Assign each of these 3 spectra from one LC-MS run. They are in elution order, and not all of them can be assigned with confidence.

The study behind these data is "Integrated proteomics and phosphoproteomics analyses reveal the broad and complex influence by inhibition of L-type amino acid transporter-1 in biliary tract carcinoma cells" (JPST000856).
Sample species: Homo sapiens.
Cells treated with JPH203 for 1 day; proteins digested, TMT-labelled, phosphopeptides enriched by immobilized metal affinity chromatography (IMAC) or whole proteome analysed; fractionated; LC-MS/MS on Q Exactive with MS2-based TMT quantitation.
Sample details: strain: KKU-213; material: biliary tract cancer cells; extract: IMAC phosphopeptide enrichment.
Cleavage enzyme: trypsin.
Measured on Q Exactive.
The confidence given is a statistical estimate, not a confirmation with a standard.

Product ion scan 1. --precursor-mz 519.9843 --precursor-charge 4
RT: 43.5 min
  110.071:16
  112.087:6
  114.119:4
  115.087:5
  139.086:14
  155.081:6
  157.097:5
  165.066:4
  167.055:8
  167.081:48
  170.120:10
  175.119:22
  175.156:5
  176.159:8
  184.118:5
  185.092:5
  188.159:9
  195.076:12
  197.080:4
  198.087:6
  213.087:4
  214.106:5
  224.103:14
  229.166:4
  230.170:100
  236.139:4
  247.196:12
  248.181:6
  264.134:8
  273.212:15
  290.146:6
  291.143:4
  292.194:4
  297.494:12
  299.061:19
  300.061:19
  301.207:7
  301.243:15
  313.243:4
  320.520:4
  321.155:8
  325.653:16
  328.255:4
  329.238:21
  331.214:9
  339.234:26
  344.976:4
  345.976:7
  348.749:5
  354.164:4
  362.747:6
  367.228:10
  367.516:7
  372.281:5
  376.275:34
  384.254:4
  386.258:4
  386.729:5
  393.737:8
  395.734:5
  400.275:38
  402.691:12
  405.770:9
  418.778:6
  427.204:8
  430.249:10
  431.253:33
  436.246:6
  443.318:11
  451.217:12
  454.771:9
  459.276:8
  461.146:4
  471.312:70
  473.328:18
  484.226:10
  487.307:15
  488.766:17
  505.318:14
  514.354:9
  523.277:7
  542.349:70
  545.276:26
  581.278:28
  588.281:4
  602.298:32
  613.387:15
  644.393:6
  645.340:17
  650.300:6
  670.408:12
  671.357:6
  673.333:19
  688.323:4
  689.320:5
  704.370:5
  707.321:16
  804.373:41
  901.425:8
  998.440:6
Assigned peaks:
* 175.119 = y1 +R
* 290.146 = y2 +D
* 427.204 = y3 +H
* 214.106 = y3++
* 484.226 = y4 +G
* 581.278 = y5 +P
* 291.143 = y5++
* 329.238 = b1 +(tmt)-V
* 400.275 = b2 +A
* 471.312 = b3 +A
* 542.349 = b4 +A
* 613.387 = b5 +A
* 670.408 = b6 +G
* 650.300 = y6-H3PO4
* 325.653 = y6-H3PO4++
* 707.321 = y7-H3PO4
* 354.164 = y7-H3PO4++
* 804.373 = y8-H3PO4
* 402.691 = y8-H3PO4++
* 901.425 = y9-H3PO4
* 451.217 = y9-H3PO4++
* 301.243 = a1
* 372.281 = a2
* 443.318 = a3
* 514.354 = a4
* 110.071 = immonium H
* 112.087 = immonium R-NH3
* 230.170 = intact tag
Peptide: (tmt)-VAAAAGSGPS(ph)PPGS(ph)PGHDR [good, 90%]; or (tmt)-VAAAAGS(ph)GPSPPGS(ph)PGHDR [speculative, 10%]
Chemical formula: C78[13C]4H132N25[15N]O33P2
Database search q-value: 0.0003
Taxon: Homo sapiens

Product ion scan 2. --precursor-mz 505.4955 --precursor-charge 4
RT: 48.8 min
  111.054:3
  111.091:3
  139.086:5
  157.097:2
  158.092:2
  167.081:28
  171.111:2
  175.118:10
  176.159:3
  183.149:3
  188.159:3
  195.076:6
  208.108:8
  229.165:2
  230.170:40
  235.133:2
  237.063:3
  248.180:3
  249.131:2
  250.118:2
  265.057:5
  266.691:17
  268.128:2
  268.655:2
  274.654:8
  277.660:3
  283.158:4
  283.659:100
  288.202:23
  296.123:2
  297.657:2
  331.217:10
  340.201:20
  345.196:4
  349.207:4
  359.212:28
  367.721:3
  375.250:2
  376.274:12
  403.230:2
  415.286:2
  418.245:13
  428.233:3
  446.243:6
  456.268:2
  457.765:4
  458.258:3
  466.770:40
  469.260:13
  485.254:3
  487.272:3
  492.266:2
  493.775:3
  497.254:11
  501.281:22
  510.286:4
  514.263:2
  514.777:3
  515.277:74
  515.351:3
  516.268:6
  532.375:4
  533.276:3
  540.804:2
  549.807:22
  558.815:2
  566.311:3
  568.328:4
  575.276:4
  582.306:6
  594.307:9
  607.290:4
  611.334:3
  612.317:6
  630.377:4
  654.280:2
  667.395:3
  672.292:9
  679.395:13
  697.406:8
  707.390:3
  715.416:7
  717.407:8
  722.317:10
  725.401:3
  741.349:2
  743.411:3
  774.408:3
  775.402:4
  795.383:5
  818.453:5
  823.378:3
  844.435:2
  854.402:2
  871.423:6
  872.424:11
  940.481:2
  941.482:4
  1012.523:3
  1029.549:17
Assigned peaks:
* 376.274 = y1 +K(tmt)
* 532.375 = y2 +R
* 266.691 = y2++
* 367.721 = y4++ +SD
* 418.245 = y5++ +T
* 466.770 = y6++ +P
* 359.212 = b1 +(tmt)-E
* 446.243 = b2 +S
* 823.378 = b5 +S(ph)PI
* 515.351 = y2-NH3
* 630.377 = y3-NH3
* 717.407 = y4-NH3
* 818.453 = y5-NH3
* 457.765 = y6-H2O++
* 458.258 = y6-NH3++
* 501.281 = y7-H3PO4++
* 549.807 = y8-H3PO4++
* 428.233 = b2-H2O
* 612.317 = b4-H3PO4
* 725.401 = b5-H3PO4
* 331.217 = a1
* 795.383 = a5
* 230.170 = intact tag
Peptide: (tmt)-ESS(ph)PIPS(ph)PTSDRK(tmt) [firm, 98%]
Chemical formula: C74[13C]8H139N19[15N]2O33P2
Taxon: Homo sapiens

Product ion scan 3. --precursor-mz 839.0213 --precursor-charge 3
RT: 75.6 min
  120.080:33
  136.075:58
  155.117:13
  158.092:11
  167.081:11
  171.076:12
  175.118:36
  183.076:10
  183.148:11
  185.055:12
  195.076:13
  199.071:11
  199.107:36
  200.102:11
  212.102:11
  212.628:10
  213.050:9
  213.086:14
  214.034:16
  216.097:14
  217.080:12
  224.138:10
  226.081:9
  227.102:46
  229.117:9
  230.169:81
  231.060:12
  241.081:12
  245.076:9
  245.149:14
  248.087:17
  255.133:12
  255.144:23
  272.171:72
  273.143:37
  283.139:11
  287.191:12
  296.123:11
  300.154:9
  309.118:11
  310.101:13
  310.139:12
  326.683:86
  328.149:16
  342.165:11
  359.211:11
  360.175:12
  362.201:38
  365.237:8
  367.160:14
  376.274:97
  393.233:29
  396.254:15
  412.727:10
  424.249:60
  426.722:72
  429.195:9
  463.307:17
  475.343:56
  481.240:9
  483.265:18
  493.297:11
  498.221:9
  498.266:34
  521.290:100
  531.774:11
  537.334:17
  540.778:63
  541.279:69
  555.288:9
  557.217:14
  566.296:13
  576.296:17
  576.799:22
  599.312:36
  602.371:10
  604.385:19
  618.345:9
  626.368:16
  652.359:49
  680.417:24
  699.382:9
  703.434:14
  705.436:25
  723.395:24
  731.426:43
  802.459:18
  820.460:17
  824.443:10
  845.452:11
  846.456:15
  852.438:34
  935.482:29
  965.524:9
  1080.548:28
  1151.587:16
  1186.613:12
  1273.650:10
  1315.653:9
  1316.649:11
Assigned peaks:
* 248.087 = y2 +ND
* 287.191 = b1 +(tmt)-G
* 424.249 = b2 +H
* 212.628 = b2++
* 537.334 = b3 +L
* 652.359 = b4 +D
* 326.683 = b4++
* 723.395 = b5 +A
* 362.201 = b5++
* 852.438 = b6 +E
* 426.722 = b6++
* 965.524 = b7 +L
* 483.265 = b7++
* 1080.548 = b8 +D
* 540.778 = b8++
* 1151.587 = b9 +A
* 576.296 = b9++
* 231.060 = y2-NH3
* 557.217 = y5-H2O
* 531.774 = b8-H2O++
* 396.254 = a2
* 824.443 = a6
* 300.154 = internal LDA
* 310.139 = internal PET-H2O
* 328.149 = internal PET
* 429.195 = internal LDAE
* 136.075 = immonium Y
* 230.169 = intact tag
* 541.279 = b8++ 13C
* 576.799 = b9++ 13C
Peptide: (tmt)-GHLDAELDAYMAQT(ph)DPETND [speculative, 35%]; or (tmt)-GHLDAELDAY(ph)MAQTDPETND [speculative, 35%]; or (tmt)-GHLDAELDAYMAQTDPET(ph)ND [speculative, 30%]
Taxon: Homo sapiens